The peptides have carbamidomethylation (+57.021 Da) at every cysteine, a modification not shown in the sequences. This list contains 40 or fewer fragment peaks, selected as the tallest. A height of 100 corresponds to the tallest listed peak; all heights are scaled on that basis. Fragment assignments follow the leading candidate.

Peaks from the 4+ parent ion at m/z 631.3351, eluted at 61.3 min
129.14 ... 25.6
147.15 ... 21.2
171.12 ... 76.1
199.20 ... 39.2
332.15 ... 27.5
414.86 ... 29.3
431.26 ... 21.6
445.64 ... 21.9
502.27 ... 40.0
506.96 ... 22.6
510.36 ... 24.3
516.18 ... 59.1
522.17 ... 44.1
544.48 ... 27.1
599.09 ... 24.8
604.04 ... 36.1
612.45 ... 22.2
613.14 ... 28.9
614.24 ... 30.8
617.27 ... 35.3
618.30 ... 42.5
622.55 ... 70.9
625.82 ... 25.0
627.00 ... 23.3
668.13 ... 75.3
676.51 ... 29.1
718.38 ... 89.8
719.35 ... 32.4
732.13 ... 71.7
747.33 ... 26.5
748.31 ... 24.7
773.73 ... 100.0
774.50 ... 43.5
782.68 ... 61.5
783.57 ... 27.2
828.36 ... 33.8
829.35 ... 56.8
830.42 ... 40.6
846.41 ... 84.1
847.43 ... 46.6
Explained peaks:
147.15 y1
332.15 y3
431.26 y4
502.27 y5
617.27 y6
718.38 y7
846.41 y8
604.04 b10²⁺
668.13 b11²⁺
445.64 b11³⁺
782.68 b13²⁺
522.17 b13³⁺
129.14 y1-H2O
732.13 b12²⁺ or y19³⁺
719.35 y7+i
847.43 y8+i
Plausible peptides:
1. ISKLELHQQEQQTLQTDAVNAK [99%]
Intensity explained: 44% | Bonds covered: 10 of 21 | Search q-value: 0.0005 | Residues the ladder does not order: I1-E10, Q12-T13, N20-A21

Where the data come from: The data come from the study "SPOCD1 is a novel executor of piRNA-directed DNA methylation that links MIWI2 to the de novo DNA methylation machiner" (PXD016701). Organism of origin: Mus musculus. The study asks how the piRNA-guided protein MIWI2 directs de novo DNA methylation of young transposable elements in male foetal germ cells. Anti-HA affinity purifications from foetal testes of mice carrying HA-tagged SPOCD1 were compared with the same purification from wild-type testes to find SPOCD1-associated proteins, with lysates treated with benzonase. Conditions of this sample: material: foetal testis; time: embryonic day 16.5; genotype: wild type; treatment: benzonase; extract: anti-HA immunoprecipitation. Proteolysis: trypsin. Spectra from Orbitrap Fusion Lumos, fragmentation method HCD. Fragment m/z values are accurate only to about 0.5.